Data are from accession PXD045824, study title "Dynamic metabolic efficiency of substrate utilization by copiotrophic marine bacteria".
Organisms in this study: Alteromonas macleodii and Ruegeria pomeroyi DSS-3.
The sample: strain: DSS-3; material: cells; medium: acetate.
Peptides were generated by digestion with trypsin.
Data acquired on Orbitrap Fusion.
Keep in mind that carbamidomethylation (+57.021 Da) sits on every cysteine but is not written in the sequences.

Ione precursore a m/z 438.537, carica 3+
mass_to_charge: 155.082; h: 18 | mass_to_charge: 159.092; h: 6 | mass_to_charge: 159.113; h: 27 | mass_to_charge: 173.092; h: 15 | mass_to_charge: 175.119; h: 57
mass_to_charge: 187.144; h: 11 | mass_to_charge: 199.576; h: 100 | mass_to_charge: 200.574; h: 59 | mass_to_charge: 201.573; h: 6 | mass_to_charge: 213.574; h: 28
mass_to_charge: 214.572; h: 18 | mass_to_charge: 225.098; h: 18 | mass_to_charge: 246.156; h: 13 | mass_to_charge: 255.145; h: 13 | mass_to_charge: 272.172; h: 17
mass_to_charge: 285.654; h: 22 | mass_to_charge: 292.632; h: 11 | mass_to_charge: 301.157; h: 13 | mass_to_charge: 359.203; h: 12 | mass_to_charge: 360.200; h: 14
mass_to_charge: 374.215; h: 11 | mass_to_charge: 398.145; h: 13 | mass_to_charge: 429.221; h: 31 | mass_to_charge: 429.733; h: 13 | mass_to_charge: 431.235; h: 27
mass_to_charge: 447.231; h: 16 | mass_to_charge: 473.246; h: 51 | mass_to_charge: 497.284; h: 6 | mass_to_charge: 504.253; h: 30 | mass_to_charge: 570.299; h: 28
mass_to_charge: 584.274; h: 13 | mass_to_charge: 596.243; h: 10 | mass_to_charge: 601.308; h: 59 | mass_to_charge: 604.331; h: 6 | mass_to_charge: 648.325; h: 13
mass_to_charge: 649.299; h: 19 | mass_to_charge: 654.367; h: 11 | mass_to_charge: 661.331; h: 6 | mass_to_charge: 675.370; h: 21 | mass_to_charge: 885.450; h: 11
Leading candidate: SHNSWTQNSPR
Confidence: confident, 99%
Elemental formula: C54H80N20O19
Monoisotopic mass: 1312.5909 Da
Bonds covered: 6 of 10
Protein's organism: Ruegeria pomeroyi
Precursor neutral mass: 1312.589 Da
Stretches of unproven order: S1-H2, N3-T6
Fragment assignments: 159.092 Imm-W, 175.119 y1, 225.098 b2, 255.145 y2-NH3, 272.172 y2, 301.157 y5++, 359.203 y3, 473.246 y4, 584.274 y5-NH3, 601.308 y5